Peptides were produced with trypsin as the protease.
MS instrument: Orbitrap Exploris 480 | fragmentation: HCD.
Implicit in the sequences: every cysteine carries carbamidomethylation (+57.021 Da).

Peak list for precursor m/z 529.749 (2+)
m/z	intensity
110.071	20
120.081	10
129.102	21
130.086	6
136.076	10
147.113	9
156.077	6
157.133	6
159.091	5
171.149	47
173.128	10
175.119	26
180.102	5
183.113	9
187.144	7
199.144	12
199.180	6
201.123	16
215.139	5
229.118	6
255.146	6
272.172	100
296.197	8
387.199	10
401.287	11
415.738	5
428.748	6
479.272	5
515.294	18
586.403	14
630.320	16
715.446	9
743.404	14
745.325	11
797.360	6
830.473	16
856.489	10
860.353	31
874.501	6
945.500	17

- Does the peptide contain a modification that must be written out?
  No.

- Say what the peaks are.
  175.119 = y1 +R | 272.172 = y2 +P | 387.199 = y3 +D | 745.325 = y6 +GWD | 860.353 = y7 +D | 199.144 = b2 +VV | 255.146 = y2-17 | 171.149 = a2 | 159.091 = imm W

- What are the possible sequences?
  VVDGWDDPR
Reliability: near certain, 99%